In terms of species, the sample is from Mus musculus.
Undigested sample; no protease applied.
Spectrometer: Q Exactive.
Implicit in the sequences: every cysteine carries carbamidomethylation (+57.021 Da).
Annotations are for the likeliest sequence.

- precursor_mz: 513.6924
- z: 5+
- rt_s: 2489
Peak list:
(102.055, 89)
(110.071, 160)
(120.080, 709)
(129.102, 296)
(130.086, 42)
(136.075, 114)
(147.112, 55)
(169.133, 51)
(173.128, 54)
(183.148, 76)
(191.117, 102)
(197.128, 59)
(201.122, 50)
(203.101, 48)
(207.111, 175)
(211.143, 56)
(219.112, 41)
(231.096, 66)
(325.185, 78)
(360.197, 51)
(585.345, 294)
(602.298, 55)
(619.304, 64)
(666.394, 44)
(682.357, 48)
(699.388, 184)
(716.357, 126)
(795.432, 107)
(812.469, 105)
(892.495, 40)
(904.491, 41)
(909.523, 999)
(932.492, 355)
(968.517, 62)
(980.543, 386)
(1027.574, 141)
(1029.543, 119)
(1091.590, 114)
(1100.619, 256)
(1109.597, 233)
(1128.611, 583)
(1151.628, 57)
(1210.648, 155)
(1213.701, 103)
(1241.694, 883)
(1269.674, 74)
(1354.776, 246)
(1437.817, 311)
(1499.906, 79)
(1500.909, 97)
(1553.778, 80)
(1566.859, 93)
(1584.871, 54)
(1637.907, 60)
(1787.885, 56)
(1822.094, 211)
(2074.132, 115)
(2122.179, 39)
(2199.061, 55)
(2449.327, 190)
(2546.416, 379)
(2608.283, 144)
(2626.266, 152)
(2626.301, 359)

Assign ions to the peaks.
360.197 is y3, 585.345 is y5, 699.388 is y6, 812.469 is y7, 909.523 is y8, 1109.597 is y10, 1210.648 is y11, 666.394 is b6, 795.432 is b7, 932.492 is b8, 1029.543 is b9, 1128.611 is b10, 1241.694 is b11, 1354.776 is b12, 1584.871 is b14, 682.357 is y6-NH3, 892.495 is y8-NH3, 1091.590 is y10-H2O, 325.185 is b6-NH3(2+), 1437.817 is b13-H2O, 1566.859 is b14-H2O, 1637.907 is b15-H2O, 904.491 is a8, 1100.619 is a10, 1213.701 is a11, 169.133 is internal PV-CO, 183.148 is internal PL-CO, 197.128 is internal PV, 203.101 is internal TE-CO, 211.143 is internal PL, 231.096 is internal TE, 102.055 is imm(E), 110.071 is imm(H)

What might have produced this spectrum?
LRVAPEEHPVLLTEAPLNPKANR - confident